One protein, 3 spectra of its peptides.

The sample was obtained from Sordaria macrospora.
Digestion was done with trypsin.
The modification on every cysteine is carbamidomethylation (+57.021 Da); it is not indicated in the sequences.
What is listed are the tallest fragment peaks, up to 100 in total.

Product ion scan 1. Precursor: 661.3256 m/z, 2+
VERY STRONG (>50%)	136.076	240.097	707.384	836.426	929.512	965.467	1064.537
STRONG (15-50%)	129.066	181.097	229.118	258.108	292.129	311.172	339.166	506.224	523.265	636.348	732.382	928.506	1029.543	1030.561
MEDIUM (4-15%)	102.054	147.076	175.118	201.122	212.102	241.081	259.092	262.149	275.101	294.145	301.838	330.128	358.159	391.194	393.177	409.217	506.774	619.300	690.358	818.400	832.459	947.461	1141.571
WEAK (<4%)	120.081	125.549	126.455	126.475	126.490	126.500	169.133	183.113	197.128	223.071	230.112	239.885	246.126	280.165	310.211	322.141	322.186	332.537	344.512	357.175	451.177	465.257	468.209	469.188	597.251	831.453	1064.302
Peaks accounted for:
mz,ion
102.054,a1
120.081,F immonium
175.118,y1
201.122,internal-VE-28
229.118,internal-VE
230.112,a2
240.097,b2-18
241.081,b2-17
258.108,b2
259.092,internal-EE
322.186,y2
330.128,internal-EEA
339.166,b3-18
357.175,b3
358.159,internal-VEE
409.217,y3
468.209,b4-18
469.188,b4-17
523.265,y4
597.251,b5-18
636.348,y5
690.358,y6-17
707.384,y6
836.426,y7
947.461,y8-18
965.467,y8
1064.537,y9
Best hit: EQVEEALNSFR 0.99
Probably mixed in: YQTPVLLDESR, charge 2, m/z 660.84; its peaks: y2 262.149, b2 292.129, y3 391.194, b3 393.177, y4 506.224, y5 619.300, y7 831.453, y8 928.506

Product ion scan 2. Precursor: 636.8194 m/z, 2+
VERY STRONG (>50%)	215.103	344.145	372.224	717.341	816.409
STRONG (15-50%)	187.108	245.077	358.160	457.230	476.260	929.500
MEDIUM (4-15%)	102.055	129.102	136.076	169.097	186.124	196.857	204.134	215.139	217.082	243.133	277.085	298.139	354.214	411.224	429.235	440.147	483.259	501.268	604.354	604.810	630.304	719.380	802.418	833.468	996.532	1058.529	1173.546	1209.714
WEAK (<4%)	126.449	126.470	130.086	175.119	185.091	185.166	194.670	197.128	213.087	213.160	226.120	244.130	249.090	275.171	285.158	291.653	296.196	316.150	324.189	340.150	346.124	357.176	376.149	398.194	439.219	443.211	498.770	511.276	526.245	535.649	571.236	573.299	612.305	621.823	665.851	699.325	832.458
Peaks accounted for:
mz,ion
102.055,E immonium
129.102,y1-18
130.086,y1-17
169.097,internal-PA
185.166,internal-LV-28
186.124,y2-18
187.108,a2
204.134,y2
213.160,internal-LV
215.103,b2
215.139,internal-EL-28
217.082,internal-SE
226.120,internal-PAG
243.133,internal-EL
245.077,internal-DE
275.171,y3
298.139,internal-EPA
316.150,a3
340.150,internal-DEL-18
344.145,b3
346.124,internal-SEE
354.214,y4-18
358.160,internal-DEL
372.224,y4
429.235,a4
439.219,b4-18
457.230,b4
483.259,y5-18
501.268,y5
630.304,y6
699.325,y7-18
717.341,y7
816.409,y8
929.500,y9
1058.529,y10
Best hit: VDELVSEEPAGK 0.99
Probably mixed in: M[Oxidation]EYLDKPGFR, charge 2, m/z 636.31; its peaks: y1 175.119, b2 277.085, b3 440.147, y4 476.260, y5 604.354, y6 719.380

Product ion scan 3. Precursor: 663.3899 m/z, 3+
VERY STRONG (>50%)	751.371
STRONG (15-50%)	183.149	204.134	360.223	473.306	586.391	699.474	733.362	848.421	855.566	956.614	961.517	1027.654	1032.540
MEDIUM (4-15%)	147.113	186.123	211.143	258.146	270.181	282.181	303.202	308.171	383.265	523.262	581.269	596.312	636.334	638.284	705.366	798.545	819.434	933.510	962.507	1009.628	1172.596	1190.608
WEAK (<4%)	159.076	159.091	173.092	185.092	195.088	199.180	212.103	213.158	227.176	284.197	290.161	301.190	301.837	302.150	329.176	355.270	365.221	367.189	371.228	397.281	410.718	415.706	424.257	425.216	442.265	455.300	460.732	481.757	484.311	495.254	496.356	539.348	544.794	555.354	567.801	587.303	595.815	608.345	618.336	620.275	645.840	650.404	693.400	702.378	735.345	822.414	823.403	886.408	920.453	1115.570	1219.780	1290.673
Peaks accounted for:
mz,ion
147.113,y1
159.076,internal-GT
173.092,internal-AT
183.149,internal-PL-28
186.123,y2-18
195.088,internal-GH
199.180,internal-LI-28
204.134,y2
211.143,internal-PL
213.158,internal-VL
227.176,internal-LI
258.146,internal-TGV
270.181,internal-GVL
282.181,internal-PLA
284.197,internal-ILG
290.161,b3-18
303.202,y3
308.171,b3
360.223,y4
367.189,b8-18^2
371.228,internal-TGVL
383.265,internal-GVLI
397.281,internal-LILG
415.706,b9-18^2
473.306,y5
523.262,b6
586.391,y6
595.815,b13^2
618.336,b7-18
699.474,y7
733.362,b8-18
751.371,b8
798.545,y8
848.421,b9
855.566,y9
933.510,a10
956.614,y10
961.517,b10
1009.628,y11-18
1027.654,y11
1032.540,b11
1115.570,b12-18
1172.596,b13-18
1190.608,b13
1219.780,y13-18
Best hit: IGHGGTLDPLATGVLILGVGK 0.99

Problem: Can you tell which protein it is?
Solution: tRNA pseudouridine(55) synthase (SMACR_04434, A0A8S9A656).

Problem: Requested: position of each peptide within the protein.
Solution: IGHGGTLDPLATGVLILGVGK (79-99), EQVEEALNSFR (145-155), VDELVSEEPAGK (276-287).

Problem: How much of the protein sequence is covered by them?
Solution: Of 510 residues, they cover 44 (9%).